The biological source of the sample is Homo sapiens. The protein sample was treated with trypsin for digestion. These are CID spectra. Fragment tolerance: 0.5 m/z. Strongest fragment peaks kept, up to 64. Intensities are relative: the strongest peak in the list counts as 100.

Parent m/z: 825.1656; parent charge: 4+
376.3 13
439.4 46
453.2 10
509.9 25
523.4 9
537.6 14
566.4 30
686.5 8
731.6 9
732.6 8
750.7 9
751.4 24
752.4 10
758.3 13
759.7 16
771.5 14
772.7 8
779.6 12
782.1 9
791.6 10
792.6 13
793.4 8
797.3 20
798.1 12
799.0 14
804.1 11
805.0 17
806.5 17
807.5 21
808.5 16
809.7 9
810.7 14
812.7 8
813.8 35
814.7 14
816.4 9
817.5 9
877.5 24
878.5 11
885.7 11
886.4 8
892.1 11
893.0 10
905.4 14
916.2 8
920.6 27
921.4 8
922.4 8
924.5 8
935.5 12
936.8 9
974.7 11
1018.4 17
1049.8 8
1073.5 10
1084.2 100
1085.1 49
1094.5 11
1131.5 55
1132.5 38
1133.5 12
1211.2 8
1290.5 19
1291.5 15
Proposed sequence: [TMT6plex]-SS[Formyl]EMNVLIPTEGGDFNEFPVPEQFK[TMT6plex]
Assignment confidence: unlikely
Could also be: [TMT6plex]-S[Formyl]SEMNVLIPTEGGDFNEFPVPEQFK[TMT6plex] (unlikely)
Localization is not certain.
Observed mass: 3296.633 Da
Fragment assignments for the first candidate:
376.3 → y1
439.4 → y5++
523.4 → y2
758.3 → b12++
806.5 → b5
877.5 → y5
878.5 → y5 M+1
892.1 → y13++
905.4 → b6
920.6 → y14++
1018.4 → b7
1073.5 → y7
1084.2 → y17++
1131.5 → b8
1132.5 → b8 M+1
1211.2 → b20++